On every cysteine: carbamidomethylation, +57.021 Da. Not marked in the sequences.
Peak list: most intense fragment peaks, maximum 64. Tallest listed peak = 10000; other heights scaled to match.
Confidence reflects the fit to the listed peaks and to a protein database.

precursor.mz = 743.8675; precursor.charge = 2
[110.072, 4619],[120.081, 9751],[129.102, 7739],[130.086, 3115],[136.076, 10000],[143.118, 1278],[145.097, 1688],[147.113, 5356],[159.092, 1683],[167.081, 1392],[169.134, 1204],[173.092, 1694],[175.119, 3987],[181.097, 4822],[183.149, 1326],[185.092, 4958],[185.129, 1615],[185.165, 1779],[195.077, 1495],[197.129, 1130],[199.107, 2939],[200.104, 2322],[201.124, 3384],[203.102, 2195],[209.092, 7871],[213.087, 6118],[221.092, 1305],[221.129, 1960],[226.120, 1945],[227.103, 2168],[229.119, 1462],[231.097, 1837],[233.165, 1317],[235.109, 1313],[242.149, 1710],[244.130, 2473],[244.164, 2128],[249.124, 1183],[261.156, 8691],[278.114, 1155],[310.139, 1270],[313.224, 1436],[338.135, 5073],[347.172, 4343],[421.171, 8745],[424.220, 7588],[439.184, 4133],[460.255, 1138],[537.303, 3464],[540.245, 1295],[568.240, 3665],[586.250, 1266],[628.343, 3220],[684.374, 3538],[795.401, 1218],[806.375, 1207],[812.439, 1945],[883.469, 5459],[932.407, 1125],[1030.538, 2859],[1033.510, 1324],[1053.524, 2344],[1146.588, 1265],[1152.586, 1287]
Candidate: EPETFAQFLYNK
How sure: 99%
Also possible: none
Modifications: none
Formula: C70H99N15O21
Mass error: +4.3 ppm
Bonds covered: 9 of 11
Protein: Probable sodium/potassium-transporting ATPase subunit beta-3 (nkb-3, Q9XUY5)
Organism: Caenorhabditis elegans
Measured neutral mass: 1485.720 Da
Cleavage: one end was not made by the enzyme
Order not shown by the fragments: E1-P2, E3-T4
Assigned peaks:
147.11 → y1
261.16 → y2
424.22 → y3
537.30 → y4
684.37 → y5
812.44 → y6
883.47 → y7
1030.54 → y8
227.10 → b2
129.10 → y1-H2O
130.09 → y1-NH3
244.13 → y2-NH3
795.40 → y6-NH3
209.09 → b2-H2O
338.14 → b3-H2O
439.18 → b4-H2O
586.25 → b5-H2O
199.11 → a2
200.10 → AQ internal
203.10 → ET-CO internal
213.09 → ET-H2O internal
221.13 → TF-CO internal
231.10 → ET internal
249.12 → TF internal
278.11 → YN internal
347.17 → FAQ internal
460.26 → AQFL internal
120.08 → imm. F
136.08 → imm. Y

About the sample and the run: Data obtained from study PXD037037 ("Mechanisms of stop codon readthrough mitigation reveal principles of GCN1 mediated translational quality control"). Organisms in this study: Caenorhabditis elegans and Homo sapiens. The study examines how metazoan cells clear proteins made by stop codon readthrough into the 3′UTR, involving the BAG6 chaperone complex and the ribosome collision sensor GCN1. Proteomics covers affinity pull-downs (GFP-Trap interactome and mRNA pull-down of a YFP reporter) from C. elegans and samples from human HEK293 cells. The digesting enzyme was trypsin. Acquisition details: instrument Q Exactive HF, fragmentation HCD.